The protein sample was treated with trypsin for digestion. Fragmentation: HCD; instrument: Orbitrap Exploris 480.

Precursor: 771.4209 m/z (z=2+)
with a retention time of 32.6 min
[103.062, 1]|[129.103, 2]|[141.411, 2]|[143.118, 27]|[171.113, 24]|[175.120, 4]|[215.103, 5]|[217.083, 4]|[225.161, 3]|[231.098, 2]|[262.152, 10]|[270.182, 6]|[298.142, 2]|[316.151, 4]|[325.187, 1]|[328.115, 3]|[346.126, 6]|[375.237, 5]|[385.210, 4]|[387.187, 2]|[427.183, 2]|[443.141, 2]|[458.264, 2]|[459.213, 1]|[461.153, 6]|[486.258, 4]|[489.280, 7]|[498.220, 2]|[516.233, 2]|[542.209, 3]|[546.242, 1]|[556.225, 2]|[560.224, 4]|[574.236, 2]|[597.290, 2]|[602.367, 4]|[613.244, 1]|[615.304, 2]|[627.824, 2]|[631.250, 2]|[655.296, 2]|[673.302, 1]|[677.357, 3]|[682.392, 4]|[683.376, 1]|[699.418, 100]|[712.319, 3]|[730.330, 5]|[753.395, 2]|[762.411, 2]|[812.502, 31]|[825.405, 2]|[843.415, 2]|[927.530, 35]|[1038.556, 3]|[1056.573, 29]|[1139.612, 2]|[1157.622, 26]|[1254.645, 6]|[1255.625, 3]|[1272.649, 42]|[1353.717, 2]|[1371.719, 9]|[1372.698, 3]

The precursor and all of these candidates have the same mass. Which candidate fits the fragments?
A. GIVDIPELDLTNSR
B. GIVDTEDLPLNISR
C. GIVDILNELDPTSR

B fits best.

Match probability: 0.99
Peak annotations:
175.120 y1
262.152 y2
375.237 y3
489.280 y4
602.367 y5
699.418 y6
812.502 y7
927.530 y8
1056.573 y9
1157.622 y10
1272.649 y11
1371.719 y12
171.113 b2
270.182 b3
385.210 b4
486.258 b5
615.304 b6
730.330 b7
843.415 b8
682.392 y6-NH3
1038.556 y9-H2O
1139.612 y10-H2O
1254.645 y11-H2O
1255.625 y11-NH3
627.824 y11-H2O^2
1353.717 y12-H2O
677.357 y12-H2O^2
597.290 b6-H2O
712.319 b7-H2O
825.405 b8-H2O
143.118 a2
458.264 a5
762.411 parent-H2O^2
215.103 internal VD
217.083 internal DT
231.098 internal TE
298.142 internal VDT-H2O
316.151 internal VDT
325.187 internal PLN
328.115 internal DTE-H2O
346.126 internal DTE
459.213 internal TEDL
461.153 internal DTED